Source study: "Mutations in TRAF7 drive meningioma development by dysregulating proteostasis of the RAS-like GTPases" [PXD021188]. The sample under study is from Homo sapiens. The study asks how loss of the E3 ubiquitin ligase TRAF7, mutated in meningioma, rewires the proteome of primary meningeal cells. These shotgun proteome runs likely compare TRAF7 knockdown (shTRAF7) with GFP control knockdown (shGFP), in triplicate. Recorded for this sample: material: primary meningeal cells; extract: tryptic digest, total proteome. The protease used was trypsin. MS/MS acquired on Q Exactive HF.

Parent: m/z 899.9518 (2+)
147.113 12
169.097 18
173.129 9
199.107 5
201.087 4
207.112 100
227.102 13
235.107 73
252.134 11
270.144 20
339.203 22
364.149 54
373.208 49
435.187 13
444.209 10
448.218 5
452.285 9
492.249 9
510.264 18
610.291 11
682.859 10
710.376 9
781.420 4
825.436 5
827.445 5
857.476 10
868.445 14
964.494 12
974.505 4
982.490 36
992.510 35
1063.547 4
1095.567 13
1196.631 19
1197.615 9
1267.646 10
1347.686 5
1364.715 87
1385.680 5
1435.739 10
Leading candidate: SFEAPATINSASLHPEK
P(correct): 0.99
Modified residues: none; Elemental formula: C79H123N21O27; Calculated monoisotopic mass: 1797.8897 Da; Precursor error: -0.4 ppm; Intensity explained: 81%; Bonds covered: 13 of 16; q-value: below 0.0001; Neutral mass: 1797.889 Da
Annotated peaks: 147.11: y1 | 169.10: int(AP) | 199.11: int(PE-CO) | 201.09: int(EA) | 207.11: a2 | 227.10: int(PE) | 235.11: b2 | 252.13: int(PAT-H2O) | 270.14: int(PAT) | 364.15: b3 | 373.21: y3 | 435.19: b4 | 492.25: y4-H2O | 510.26: y4 | 682.86: y13++ | 710.38: y6 | 781.42: y7 | 868.45: y8 | 964.49: y9-H2O | 982.49: y9 | 1095.57: y10 | 1196.63: y11 | 1267.65: y12 | 1347.69: y13-NH3 | 1364.72: y13 | 1435.74: y14